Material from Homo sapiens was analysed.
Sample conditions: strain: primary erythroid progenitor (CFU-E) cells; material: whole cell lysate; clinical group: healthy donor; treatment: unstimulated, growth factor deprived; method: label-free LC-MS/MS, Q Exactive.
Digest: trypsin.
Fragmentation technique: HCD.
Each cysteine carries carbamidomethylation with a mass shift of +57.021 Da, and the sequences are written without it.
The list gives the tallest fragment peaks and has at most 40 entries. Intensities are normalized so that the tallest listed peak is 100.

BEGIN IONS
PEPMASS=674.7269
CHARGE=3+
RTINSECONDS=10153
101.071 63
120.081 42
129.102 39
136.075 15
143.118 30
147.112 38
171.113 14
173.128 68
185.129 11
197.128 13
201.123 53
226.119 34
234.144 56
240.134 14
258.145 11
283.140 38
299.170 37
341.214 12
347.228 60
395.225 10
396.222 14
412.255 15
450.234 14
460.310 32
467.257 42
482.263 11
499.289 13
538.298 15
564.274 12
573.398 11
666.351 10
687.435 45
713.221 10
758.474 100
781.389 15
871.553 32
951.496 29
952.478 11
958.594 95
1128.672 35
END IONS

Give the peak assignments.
{"y1": 147.112, "y2": 234.144, "y3": 347.228, "y4": 460.310, "y5": 573.398, "y6": 687.435, "y7": 758.474, "y8": 871.553, "y9": 958.594, "b3": 283.140, "b4": 396.222, "b5": 467.257, "b6": 538.298, "b7": 666.351, "b8": 781.389, "b10": 951.496, "y1-H2O": 129.102, "b5-NH3": 450.234, "LG-CO internal": 143.118, "LG internal": 171.113, "IS-CO internal": 173.128, "LA internal": 185.129, "IS internal": 201.123, "PQ internal": 226.119, "GIS-H2O internal": 240.134, "GIS internal": 258.145, "LAN internal": 299.170, "NLL internal": 341.214, "LANL internal": 412.255, "imm. Q": 101.071}

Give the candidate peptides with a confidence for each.
* GPQLAAQN(+0.98)LGISLANLLLSK (prob. 0.90)
* GPQLAAQ(+0.98)NLGISLANLLLSK (prob. 0.10)

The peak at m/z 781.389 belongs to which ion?
The peak at m/z 781.389 is the ion b8, which here means the first 8 residues (GPQLAAQN), charge 1+.

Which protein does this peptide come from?
Porphobilinogen deaminase (HMBS, P08397), residues 326 to 345.

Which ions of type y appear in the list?
y1, y2, y3, y4, y5, y6, y7, y8 and y9.

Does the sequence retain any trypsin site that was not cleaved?
Zero missed sites.